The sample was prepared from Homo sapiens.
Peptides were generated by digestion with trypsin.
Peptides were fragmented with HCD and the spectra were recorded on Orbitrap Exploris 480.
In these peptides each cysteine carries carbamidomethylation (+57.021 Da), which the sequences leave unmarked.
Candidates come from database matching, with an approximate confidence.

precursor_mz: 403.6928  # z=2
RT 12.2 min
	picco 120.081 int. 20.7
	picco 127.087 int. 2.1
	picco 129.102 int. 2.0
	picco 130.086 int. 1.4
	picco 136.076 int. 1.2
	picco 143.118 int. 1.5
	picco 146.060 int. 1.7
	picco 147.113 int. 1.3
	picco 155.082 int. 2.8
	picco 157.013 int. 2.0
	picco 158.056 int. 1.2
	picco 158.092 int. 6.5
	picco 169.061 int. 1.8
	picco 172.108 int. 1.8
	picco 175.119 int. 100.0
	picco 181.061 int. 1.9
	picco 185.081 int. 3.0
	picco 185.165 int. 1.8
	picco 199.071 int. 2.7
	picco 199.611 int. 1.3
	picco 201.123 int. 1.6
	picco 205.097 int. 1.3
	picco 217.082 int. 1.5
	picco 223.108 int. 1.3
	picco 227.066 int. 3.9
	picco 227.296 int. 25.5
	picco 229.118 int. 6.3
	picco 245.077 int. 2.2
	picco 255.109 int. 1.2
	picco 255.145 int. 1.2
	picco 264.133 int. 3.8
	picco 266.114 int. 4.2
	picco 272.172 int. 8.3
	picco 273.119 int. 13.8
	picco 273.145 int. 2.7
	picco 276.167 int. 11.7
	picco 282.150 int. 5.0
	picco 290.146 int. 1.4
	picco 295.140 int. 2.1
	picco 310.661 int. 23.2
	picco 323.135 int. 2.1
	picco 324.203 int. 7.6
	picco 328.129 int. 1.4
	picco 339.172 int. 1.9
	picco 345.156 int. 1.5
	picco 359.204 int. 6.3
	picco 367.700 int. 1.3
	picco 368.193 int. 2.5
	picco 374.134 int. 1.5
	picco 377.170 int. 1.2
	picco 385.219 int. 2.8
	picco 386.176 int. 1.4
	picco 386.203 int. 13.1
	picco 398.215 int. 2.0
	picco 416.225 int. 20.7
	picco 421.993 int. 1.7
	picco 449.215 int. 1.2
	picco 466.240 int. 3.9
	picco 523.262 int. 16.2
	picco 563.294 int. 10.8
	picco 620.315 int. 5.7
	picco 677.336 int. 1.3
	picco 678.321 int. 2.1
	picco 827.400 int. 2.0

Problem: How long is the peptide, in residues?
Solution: Length: 7 residues.

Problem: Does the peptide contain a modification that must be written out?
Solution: Yes (oxidation to kynurenine on W5).

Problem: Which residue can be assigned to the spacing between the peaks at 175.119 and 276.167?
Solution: Peak-to-peak difference 101.048; matches threonine (T), residue mass 101.048.

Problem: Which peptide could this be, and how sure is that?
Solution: {"EGPGW(kyn)TR": "90%"}

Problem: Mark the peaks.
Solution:
m/z 127.09: GP-CO internal
m/z 155.08: GP internal
m/z 158.09: y1-NH3
m/z 169.06: b2-H2O
m/z 175.12: y1
m/z 266.11: b3-H2O
m/z 276.17: y2
m/z 310.66: y5^2+
m/z 323.14: b4-H2O
m/z 339.17: y6^2+
m/z 345.16: PGW(kyn) internal
m/z 449.22: y3-NH3
m/z 466.24: y3
m/z 523.26: y4
m/z 620.32: y5
m/z 677.34: y6

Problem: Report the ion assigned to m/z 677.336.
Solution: m/z 677.336 is y6: the last 6 residues (GPGWTR), charge 1+.

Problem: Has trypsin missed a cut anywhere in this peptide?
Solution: Count: 0.

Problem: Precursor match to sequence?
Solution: The m/z calculates to 403.6932, so the error is -1.0 ppm.